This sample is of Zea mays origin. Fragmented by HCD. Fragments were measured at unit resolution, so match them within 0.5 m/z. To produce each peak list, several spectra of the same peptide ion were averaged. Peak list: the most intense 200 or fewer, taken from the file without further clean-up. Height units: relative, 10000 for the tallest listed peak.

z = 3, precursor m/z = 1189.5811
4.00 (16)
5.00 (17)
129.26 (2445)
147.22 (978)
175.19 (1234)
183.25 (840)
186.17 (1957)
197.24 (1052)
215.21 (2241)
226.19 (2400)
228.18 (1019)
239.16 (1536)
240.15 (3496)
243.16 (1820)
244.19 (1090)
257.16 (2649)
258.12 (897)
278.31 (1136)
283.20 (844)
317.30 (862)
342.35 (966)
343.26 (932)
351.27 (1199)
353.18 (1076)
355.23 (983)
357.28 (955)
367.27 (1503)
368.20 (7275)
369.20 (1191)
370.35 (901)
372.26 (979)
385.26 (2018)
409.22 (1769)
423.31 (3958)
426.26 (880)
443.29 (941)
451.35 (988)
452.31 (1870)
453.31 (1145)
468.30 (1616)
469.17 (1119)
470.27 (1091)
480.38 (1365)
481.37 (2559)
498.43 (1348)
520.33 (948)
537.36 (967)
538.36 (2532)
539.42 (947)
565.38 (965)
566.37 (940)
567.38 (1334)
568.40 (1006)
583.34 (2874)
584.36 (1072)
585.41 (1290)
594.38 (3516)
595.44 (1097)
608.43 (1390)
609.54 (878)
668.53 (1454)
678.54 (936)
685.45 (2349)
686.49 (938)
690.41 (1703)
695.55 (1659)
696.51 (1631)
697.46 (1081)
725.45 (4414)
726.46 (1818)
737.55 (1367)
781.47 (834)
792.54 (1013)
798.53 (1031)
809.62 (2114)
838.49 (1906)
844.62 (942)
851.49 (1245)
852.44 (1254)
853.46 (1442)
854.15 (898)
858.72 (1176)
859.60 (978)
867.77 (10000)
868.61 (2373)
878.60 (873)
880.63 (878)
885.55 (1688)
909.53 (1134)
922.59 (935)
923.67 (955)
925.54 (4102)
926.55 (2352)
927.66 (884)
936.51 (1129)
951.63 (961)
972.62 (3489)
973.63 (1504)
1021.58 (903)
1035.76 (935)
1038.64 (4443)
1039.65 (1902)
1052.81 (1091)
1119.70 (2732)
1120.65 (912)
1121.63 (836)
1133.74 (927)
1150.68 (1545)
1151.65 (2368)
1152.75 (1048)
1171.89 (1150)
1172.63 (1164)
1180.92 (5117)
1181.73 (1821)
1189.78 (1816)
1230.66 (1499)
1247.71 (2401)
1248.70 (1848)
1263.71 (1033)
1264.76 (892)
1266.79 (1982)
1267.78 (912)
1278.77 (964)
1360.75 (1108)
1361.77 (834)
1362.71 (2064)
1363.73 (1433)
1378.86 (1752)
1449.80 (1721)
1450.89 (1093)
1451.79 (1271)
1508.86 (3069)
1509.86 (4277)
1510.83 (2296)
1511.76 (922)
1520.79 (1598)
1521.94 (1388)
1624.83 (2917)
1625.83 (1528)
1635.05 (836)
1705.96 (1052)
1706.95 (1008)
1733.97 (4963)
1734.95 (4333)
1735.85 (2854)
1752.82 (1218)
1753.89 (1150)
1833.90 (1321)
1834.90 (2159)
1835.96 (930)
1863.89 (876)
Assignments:
mz,ion
129.26,y1-H2O
147.22,y1
215.21,a2
243.16,b2
278.31,y2
342.35,b3
409.22,y3
537.36,y4
567.38,b5-H2O
585.41,b5
594.38,y5
595.44,y5 isotope
725.45,y6
726.46,y6 isotope
838.49,y7
853.46,b16++
867.77,y16++
880.63,b8-H2O
925.54,y8
926.55,y8 isotope
1038.64,y9
1039.65,y9 isotope
1133.74,y10-H2O or b10-NH3
1150.68,b10
1263.71,b11
1264.76,b11 isotope
1266.79,y11 or y24++
1360.75,b12-H2O
1378.86,b12
1449.80,b13
1450.89,b13 isotope
1451.79,y13
1508.86,y14
1520.79,b14
1521.94,b14 isotope
1705.96,b16
1706.95,b16 isotope
1733.97,y16
1734.95,y16 isotope
Candidate: EIVQDVTLHDLDAANAQPQGGQDILSLMGQMMK
Probability: 0.99
Alternative assignments: none found
Mods: none; Theoretical neutral mass: 3565.7215 Da